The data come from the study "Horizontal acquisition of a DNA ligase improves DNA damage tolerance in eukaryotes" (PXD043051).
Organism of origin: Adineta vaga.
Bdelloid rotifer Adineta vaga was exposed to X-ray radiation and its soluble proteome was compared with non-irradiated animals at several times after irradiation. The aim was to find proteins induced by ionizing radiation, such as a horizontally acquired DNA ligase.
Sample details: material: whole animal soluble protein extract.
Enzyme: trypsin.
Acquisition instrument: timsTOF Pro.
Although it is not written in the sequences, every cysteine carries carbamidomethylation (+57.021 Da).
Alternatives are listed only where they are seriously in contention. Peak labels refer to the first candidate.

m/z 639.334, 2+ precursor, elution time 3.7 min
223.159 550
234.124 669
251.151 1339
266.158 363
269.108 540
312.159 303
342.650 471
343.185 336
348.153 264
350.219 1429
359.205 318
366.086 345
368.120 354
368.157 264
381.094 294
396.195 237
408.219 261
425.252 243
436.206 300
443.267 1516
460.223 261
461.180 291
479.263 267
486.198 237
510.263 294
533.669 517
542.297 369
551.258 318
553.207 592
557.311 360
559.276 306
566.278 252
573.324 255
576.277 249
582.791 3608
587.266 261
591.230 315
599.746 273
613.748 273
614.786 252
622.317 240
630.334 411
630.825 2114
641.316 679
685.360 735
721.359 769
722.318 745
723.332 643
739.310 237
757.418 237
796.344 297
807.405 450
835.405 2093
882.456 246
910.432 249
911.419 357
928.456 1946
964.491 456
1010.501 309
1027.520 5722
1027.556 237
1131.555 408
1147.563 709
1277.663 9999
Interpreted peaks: 443.27 -> y(4)+, 557.31 -> y(5)+, 685.36 -> y(6)+, 343.19 -> y(6)++, 928.46 -> y(8)+, 1027.52 -> y(9)+, 582.79 -> y(10)++, 251.15 -> b(2)+, 350.22 -> b(3)+, 479.26 -> b(4)+, 721.36 -> b(6)+, 835.41 -> b(7)+, 1131.56 -> b(10)+, 566.28 -> b(10)++, 425.25 -> y(4)-H2O+, 910.43 -> y(8)-H2O+, 911.42 -> y(8)-NH3+, 1010.50 -> y(9)-NH3+, 1147.56 -> y(10)-NH3+, 576.28 -> b(5)-NH3+, 223.16 -> a(2)+, 807.41 -> a(7)+, 630.33 -> parent-H2O++, 630.83 -> parent-NH3++, 1277.66 -> parent+
Shortlist:
1. IHVENQNPQAK (very strong)
Chemical formula: C54H88N18O18
Share of listed intensity explained: 72%
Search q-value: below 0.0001
Observed mass: 1276.653 Da
Order not shown by the fragments: P8-A10